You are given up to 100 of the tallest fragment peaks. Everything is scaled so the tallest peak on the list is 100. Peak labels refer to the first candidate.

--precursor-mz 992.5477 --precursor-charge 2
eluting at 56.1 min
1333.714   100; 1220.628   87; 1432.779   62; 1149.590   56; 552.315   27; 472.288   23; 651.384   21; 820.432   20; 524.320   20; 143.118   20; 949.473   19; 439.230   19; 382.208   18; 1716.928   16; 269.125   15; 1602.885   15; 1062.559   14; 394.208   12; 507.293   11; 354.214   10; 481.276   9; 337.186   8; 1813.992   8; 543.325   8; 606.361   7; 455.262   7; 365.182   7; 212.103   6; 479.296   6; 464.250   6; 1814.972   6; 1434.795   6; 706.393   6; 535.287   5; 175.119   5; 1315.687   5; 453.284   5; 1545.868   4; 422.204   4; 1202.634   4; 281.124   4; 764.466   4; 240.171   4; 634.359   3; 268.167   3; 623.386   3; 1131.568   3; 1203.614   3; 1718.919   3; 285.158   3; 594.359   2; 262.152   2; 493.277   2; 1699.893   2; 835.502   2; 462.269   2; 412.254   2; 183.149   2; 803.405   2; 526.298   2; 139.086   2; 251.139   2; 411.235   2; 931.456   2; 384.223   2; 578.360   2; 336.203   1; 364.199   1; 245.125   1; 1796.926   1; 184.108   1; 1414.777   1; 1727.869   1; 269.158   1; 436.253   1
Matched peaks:
y1 175.119
y2 262.152
y4 472.288
y5 543.325
y6 706.393
y7 820.432
y8 949.473
y9 1062.559
y10 1149.590
y11 1220.628
y12 1333.714
y13 1432.779
y14 1545.868
y15 1602.885
y16 1716.928
y17 1813.992
b2 268.167
b3 382.208
b4 439.230
b5 552.315
b6 651.384
b7 764.466
b8 835.502
y2-NH3 245.125
y4-NH3 455.262
y5-NH3 526.298
y7-NH3 803.405
y8-H2O 931.456
y13-H2O 1414.777
y16-NH3 1699.893
b3-H2O 364.199
b3-NH3 365.182
b4-NH3 422.204
b5-NH3 535.287
b6-NH3 634.359
a1 143.118
a2 240.171
a3 354.214
a4 411.235
a5 524.320
a6 623.386
internal PN-CO 184.108
internal PN 212.103
internal PNG 269.125
internal NGL 285.158
internal NGLV 384.223
internal PNGLV 481.276
internal PNGLVI 594.359
Peptide candidates: {"(cam)-LPNGLVIASLENYAPLSR": "about even, 50%"}
Measured neutral mass: 1983.081 Da

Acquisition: The sample under study is from Mus musculus. Experimental condition: strain: C57BL/6; material: knee joint cartilage; health: osteoarthritis (anterior cruciate ligament transection). Digestion: trypsin. What were the spectra measured on? Q Exactive HF.